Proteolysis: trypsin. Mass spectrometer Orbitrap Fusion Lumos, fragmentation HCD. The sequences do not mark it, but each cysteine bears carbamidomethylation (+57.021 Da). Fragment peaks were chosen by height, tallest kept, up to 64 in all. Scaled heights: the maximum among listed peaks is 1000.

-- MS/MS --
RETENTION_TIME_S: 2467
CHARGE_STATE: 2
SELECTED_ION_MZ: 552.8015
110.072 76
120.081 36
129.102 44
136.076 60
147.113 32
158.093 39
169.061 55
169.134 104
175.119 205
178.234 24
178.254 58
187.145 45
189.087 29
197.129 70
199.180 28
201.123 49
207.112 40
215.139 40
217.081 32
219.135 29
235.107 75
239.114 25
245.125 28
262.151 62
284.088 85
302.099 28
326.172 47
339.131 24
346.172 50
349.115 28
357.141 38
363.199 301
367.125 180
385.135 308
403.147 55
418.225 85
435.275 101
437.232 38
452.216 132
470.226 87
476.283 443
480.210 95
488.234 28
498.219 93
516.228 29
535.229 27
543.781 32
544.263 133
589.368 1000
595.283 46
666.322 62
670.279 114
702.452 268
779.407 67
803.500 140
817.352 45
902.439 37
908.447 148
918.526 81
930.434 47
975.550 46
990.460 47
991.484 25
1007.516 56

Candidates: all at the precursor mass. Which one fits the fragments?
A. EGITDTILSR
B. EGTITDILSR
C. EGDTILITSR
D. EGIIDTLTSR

C

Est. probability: 99%
Assigned peaks: 589.368 = y5, 476.283 = y4, 385.135 = b4-H2O, 363.199 = y3, 702.452 = y6, 175.119 = y1, 803.500 = y7, 498.219 = b5-H2O, 284.088 = b3-H2O, 918.526 = y8, 197.129 = internal TI-H2O, 262.151 = y2, 403.147 = b4, 169.061 = b2-H2O, 346.172 = y3-NH3, 975.550 = y9, 187.145 = internal TI-CO, 215.139 = internal TI, 158.093 = y1-NH3, 217.081 = internal DT, 189.087 = internal TS, 516.228 = b5, 245.125 = y2-NH3, 488.234 = a5, 302.099 = b3